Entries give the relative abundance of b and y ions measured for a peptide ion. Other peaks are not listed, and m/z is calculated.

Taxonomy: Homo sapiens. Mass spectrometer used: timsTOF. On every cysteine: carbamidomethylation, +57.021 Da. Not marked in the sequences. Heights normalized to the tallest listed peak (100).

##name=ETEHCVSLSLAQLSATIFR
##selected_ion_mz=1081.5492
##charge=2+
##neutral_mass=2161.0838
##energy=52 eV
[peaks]
322.187, 51 [y2];
435.271, 100 [y3];
497.199, 39 [b4];
536.319, 65 [y4];
657.230, 53 [b5];
694.388, 48 [y6];
756.298, 36 [b6];
807.472, 18 [y7];
843.330, 84 [b7];
935.531, 8 [y8];
956.414, 49 [b8];
1006.568, 78 [y9];
1043.446, 51 [b9];
1119.652, 39 [y10];
1156.530, 49 [b10];
1206.684, 48 [y11];
1227.567, 21 [b11];
1355.626, 21 [b12];
1406.800, 8 [y13]

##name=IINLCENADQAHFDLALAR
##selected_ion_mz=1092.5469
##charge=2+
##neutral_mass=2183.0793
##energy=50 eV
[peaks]
430.277, 71 [y4];
454.302, 45 [b4];
543.361, 73 [y5];
658.388, 36 [y6];
743.376, 100 [b6];
805.457, 70 [y7];
928.456, 21 [b8];
942.516, 59 [y8];
1327.675, 70 [y12]

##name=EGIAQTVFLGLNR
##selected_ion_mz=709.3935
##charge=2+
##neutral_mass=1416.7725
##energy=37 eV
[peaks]
289.162, 80 [y2];
300.155, 52 [b3];
459.267, 56 [y4];
572.352, 19 [y5];
699.367, 100 [b7];
719.420, 91 [y6];
818.488, 81 [y7];
846.436, 8 [b8];
919.536, 30 [y8];
959.520, 36 [b9];
1047.595, 66 [y9];
1118.632, 29 [y10];
1288.737, 45 [y12]

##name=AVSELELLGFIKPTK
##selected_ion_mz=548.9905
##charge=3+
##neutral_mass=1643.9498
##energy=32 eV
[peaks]
345.213, 56 [y3];
473.308, 97 [y4];
586.392, 100 [y5];
629.314, 57 [b6];
629.892, 24 [y11^2+];
733.461, 36 [y6];
737.929, 62 [y13^2+];
790.482, 35 [y7];
903.566, 73 [y8];
1016.650, 95 [y9];
1145.693, 41 [y10]

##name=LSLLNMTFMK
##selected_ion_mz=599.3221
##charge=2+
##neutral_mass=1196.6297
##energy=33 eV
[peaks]
425.222, 47 [y3];
526.269, 9 [y4];
657.310, 47 [y5];
771.353, 47 [y6];
884.437, 31 [y7];
997.521, 100 [y8];
1084.553, 26 [y9]

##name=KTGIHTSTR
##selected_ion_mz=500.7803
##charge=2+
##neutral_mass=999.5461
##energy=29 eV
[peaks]
400.255, 66 [b4];
464.246, 59 [y4];
601.305, 69 [y5];
714.389, 100 [y6];
725.394, 45 [b7];
771.411, 88 [y7];
872.458, 34 [y8]

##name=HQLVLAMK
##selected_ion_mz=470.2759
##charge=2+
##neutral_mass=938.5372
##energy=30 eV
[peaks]
266.125, 92 [b2];
278.153, 40 [y2];
349.190, 86 [y3];
379.209, 69 [b3];
478.277, 100 [b4];
591.361, 44 [b5];
662.398, 64 [b6];
793.439, 32 [b7];
802.486, 47 [y7]

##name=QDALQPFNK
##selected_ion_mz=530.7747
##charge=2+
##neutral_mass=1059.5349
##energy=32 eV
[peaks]
315.130, 24 [b3];
408.224, 15 [y3];
505.277, 22 [y4];
633.336, 17 [y5];
746.420, 100 [y6];
914.437, 18 [b8];
932.484, 12 [y8]

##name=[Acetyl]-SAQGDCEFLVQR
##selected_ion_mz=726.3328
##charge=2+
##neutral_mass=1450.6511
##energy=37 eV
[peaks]
329.146, 66 [b3];
515.330, 100 [y4];
661.225, 32 [b6];
662.398, 45 [y5];
790.267, 16 [b7];
951.472, 43 [y7];
1066.499, 23 [y8];
1123.520, 53 [y9]

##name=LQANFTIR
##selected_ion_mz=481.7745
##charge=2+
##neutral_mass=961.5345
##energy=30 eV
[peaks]
242.150, 28 [b2];
288.203, 26 [y2];
389.251, 22 [y3];
536.319, 32 [y4];
574.298, 25 [b5];
650.362, 40 [y5];
721.399, 100 [y6];
849.458, 30 [y7]

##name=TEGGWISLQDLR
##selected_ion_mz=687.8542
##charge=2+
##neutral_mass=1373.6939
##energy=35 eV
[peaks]
288.203, 59 [y2];
345.140, 22 [b4];
403.230, 31 [y3];
531.220, 24 [b5];
531.289, 42 [y4];
644.304, 21 [b6];
644.373, 18 [y5];
731.336, 40 [b7];
731.405, 100 [y6];
844.489, 37 [y7];
1030.568, 9 [y8];
1087.589, 24 [y9];
1144.611, 22 [y10]

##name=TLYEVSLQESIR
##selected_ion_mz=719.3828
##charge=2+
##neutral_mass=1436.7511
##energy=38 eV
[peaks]
504.278, 44 [y4];
507.245, 75 [b4];
606.313, 62 [b5];
632.336, 58 [y5];
745.420, 100 [y6];
832.452, 9 [y7];
931.521, 81 [y8];
1060.563, 42 [y9]

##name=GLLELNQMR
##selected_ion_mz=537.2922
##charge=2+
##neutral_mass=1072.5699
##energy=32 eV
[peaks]
284.197, 27 [b3];
306.159, 55 [y2];
413.239, 40 [b4];
548.261, 100 [y4];
661.345, 80 [y5];
768.425, 18 [b7];
790.388, 74 [y6];
903.472, 39 [y7]

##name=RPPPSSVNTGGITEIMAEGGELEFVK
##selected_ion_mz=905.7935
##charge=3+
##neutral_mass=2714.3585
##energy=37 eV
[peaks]
254.161, 59 [b2];
393.250, 40 [y3];
468.749, 68 [b9^2+];
497.259, 40 [b10^2+];
522.292, 72 [y4];
525.770, 34 [b11^2+];
582.312, 57 [b12^2+];
632.836, 70 [b13^2+];
635.376, 42 [y5];
697.357, 78 [b14^2+];
721.399, 15 [b7];
753.899, 69 [b15^2+];
764.419, 49 [y6];
776.882, 53 [y14^2+];
819.419, 33 [b16^2+];
821.440, 35 [y7];
835.442, 29 [b8];
854.938, 68 [b17^2+];
878.462, 98 [y8];
919.459, 33 [b18^2+];
936.490, 26 [b9];
947.970, 31 [b19^2+];
1007.504, 46 [y9];
1050.533, 29 [b11];
1078.542, 28 [y10];
1162.065, 100 [b23^2+];
1163.617, 23 [b12];
1209.582, 16 [y11];
1285.134, 37 [b25^2+];
1506.791, 13 [b15]